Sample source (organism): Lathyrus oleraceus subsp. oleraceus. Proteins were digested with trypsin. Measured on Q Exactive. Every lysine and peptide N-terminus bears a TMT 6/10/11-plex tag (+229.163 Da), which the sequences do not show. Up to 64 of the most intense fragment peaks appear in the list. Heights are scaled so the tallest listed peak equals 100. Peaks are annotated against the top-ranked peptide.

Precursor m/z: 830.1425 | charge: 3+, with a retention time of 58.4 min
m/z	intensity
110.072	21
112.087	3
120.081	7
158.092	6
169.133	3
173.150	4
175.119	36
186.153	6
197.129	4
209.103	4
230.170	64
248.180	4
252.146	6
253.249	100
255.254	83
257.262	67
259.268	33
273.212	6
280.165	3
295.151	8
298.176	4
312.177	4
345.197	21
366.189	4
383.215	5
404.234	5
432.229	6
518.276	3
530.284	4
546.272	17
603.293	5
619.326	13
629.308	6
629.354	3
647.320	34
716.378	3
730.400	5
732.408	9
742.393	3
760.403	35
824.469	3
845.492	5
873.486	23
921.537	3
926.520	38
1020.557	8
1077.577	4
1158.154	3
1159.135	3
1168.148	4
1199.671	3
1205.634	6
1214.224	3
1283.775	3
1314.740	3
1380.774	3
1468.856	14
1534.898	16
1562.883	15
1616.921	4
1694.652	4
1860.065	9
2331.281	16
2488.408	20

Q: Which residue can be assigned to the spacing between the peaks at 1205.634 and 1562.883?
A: That is a gap of 357.249, so it matches lysine (K) with a TMT 6/10/11-plex tag (residue mass 357.258).

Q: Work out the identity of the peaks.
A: y1 175.119; y2 312.177; y3 383.215; y4 530.284; y5 629.354; y6 730.400; y8 926.520; y9 1283.775; y11 1468.856; b1 345.197; b2 432.229; b3 546.272; b4 647.320; b5 760.403; b6 873.486; b7 1020.557; b8 1077.577; b9 1205.634; b10 1562.883; b13 1860.065; y1-17 158.092; y2-17 295.151; y3-17 366.189; b4-18 629.308; b5-18 742.393; a2 404.234; a3 518.276; a4 619.326; a5 732.408; a6 845.492; a10 1534.898; parent-17(3+) 824.469; parent 2488.408; int. PV-28 169.133; int. PV 197.129; int. AH 209.103; int. PVT-18 280.165; int. PVT 298.176; imm H 110.072; imm R-17 112.087; imm F 120.081; cleaved tag 230.170

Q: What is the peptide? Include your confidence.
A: DSNTLLFGQKPVTVFAHR, 99%